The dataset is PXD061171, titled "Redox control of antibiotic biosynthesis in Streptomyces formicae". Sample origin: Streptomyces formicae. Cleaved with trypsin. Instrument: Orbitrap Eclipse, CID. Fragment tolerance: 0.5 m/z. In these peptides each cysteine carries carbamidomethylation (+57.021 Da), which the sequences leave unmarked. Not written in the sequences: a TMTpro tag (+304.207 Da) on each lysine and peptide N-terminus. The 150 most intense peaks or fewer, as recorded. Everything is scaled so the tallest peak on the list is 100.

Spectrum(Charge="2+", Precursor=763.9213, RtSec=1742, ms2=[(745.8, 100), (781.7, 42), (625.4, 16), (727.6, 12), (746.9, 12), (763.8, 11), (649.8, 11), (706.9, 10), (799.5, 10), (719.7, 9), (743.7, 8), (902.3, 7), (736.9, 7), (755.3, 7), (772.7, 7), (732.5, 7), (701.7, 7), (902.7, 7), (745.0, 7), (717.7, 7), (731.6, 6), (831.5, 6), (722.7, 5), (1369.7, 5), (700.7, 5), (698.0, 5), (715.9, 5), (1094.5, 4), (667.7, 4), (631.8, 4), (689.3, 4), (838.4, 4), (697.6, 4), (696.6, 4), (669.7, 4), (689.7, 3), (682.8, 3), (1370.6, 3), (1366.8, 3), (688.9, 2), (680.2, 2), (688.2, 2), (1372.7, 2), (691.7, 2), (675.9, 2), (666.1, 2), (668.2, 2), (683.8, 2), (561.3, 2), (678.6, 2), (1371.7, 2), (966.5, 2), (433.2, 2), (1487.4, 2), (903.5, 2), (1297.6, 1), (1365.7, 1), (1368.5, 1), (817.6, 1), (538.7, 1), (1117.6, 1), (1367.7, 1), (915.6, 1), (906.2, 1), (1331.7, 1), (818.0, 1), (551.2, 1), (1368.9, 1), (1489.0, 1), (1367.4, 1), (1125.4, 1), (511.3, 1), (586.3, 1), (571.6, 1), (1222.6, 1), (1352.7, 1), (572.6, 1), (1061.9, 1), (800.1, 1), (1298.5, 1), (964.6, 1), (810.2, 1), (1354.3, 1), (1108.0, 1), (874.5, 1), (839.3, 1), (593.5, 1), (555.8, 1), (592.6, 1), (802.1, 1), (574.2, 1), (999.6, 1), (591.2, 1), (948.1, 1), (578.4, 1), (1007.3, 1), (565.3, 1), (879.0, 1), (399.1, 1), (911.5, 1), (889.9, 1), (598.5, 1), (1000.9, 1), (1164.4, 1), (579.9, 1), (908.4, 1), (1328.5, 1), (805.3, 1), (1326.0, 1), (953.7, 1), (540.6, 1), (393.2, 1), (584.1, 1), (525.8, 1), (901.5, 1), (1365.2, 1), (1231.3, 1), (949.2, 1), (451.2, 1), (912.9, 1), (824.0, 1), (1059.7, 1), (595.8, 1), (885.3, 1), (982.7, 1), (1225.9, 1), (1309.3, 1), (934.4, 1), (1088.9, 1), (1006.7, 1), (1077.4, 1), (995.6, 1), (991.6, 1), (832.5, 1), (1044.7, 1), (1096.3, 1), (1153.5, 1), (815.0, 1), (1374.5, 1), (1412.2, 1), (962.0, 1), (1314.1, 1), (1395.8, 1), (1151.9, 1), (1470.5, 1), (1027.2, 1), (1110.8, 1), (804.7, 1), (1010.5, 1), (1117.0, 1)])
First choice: QQQAAAPPQQR, probability 0.90
PTMs: only the fixed ones
Formula: C58[13C]7H108N20[15N]2O20
Precursor error: -0.3 ppm
Explained intensity: 11%
Protein match: FHA domain-containing protein (KY5_4102c, A0A291QBE0)
Residues: 53-63
Species: Streptomyces formicae
Neutral mass: 1525.828 Da
Order taken from the database: P7-R11
Peaks accounted for:
* 561.3 = b2
* 625.4 = y5
* 689.3 = b3
* 696.6 = y6
* 732.5 = a4
* 831.5 = b5
* 832.5 = b5 M+1
* 838.4 = y8
* 839.3 = y8 M+1
* 902.3 = b6
* 1094.5 = y10